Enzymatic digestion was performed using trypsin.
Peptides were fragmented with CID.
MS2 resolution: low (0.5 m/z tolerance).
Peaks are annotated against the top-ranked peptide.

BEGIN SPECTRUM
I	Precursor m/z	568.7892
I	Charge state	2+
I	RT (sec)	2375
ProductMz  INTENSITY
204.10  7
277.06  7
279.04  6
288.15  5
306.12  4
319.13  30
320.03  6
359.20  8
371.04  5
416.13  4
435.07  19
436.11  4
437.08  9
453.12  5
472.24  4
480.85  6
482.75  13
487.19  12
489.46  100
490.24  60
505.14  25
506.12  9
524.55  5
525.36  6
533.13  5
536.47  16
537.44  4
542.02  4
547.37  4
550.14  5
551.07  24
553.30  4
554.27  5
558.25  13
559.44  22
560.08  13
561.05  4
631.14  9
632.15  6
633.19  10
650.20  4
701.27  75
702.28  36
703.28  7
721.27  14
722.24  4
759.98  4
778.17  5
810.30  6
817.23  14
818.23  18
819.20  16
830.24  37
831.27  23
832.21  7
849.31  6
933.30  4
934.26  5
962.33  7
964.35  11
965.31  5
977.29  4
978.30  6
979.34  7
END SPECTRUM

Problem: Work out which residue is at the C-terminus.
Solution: Arginine [R].

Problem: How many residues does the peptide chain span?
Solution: Peptide length = 10 residues.

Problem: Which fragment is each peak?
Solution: 359.20 -> y3 +ALR, 487.19 -> y4 +Q, 558.25 -> y5 +A, 721.27 -> y6 +Y, 964.35 -> y8 +DQ, 482.75 -> y8^2, 416.13 -> b4, 650.20 -> b6 +YA, 778.17 -> b7 +Q, 962.33 -> b9 +AL, 633.19 -> b6-NH3, 559.44 -> p-H2O^2, 722.24 -> y6 M+1, 965.31 -> y8 M+1

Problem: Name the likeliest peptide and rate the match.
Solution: TADQYAQALR
Assignment confidence: confident
Not ruled out: nothing close

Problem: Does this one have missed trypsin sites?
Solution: There are none.

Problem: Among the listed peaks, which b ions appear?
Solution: b4, b6, b7 and b9.

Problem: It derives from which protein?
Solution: Periplasmic chaperone PpiD (ppiD, P0ADY1), residues 148 to 157.

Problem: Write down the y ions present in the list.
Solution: y3, y4, y5, y6 and y8.